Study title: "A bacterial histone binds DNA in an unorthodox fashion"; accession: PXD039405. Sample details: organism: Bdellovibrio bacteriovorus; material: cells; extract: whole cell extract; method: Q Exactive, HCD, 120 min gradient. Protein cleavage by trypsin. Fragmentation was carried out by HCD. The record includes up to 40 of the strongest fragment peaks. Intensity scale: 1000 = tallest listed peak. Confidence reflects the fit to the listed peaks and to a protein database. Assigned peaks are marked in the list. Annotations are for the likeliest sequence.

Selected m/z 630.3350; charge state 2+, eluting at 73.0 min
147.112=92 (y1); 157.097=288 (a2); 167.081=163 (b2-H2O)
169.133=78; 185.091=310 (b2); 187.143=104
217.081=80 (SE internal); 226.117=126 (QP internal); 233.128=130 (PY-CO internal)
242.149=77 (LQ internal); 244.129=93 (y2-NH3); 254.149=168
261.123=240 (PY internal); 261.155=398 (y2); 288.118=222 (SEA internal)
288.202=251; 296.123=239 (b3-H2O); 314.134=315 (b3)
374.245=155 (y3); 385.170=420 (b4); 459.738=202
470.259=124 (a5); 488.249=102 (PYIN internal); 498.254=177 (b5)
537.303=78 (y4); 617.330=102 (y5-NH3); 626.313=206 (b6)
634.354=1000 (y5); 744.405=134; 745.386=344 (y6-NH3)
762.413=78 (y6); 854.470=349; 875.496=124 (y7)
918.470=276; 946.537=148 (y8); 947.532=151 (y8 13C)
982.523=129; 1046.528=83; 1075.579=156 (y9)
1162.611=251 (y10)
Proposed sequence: PSEALQPYINK
Estimated confidence: 65%
Other contenders: PSEALQPYLNK - 30%
Mass alone cannot separate the I and L versions.